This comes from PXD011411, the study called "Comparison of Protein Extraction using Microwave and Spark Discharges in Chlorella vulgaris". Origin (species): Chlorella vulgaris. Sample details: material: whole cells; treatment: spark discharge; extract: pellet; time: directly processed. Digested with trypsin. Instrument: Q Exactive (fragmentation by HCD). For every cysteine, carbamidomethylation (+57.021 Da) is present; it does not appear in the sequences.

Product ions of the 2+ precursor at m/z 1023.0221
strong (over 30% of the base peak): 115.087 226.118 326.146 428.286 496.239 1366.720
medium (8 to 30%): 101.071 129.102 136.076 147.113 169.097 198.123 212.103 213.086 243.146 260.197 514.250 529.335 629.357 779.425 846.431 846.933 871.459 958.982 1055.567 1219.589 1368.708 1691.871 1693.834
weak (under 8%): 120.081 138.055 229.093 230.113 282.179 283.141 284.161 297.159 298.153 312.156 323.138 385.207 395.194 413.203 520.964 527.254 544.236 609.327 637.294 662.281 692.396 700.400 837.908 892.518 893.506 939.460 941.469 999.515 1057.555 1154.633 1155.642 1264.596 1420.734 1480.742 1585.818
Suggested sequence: GAPQPNNPDVYLSYTPALK
Match probability: 99%
Molecular formula: C93H141N23O29 | Mass error: +1.5 ppm | Bond coverage: 14 of 18 | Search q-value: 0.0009 | From protein: SOUL heme-binding protein (D9Q98_007456, A0A9D4TL97) | Precursor neutral mass: 2044.030 Da | Residues whose order the peaks leave open: G1-A2, P5-N6, P8-D9, P16-A17
Fragment matches: 101.07 a2, 129.10 y1-H2O, 136.08 immonium Y, 147.11 y1, 169.10 AP internal, 198.12 a3, 212.10 PN internal, 213.09 PD internal, 226.12 b3, 229.09 NN internal, 260.20 y2, 282.18 PAL internal, 312.16 PDV internal, 326.15 PNN internal, 428.29 y4, 529.34 y5, 637.29 PNNPDV internal, 662.28 b7-NH3, 692.40 y6, 779.43 y7, 837.91 y15-NH3^2+, 846.43 y15^2+, 846.93 y15^2+ M+1, 892.52 y8, 958.98 y17^2+, 1055.57 y9, 1154.63 y10, 1155.64 y10 M+1, 1366.72 y12, 1480.74 y13, 1691.87 y15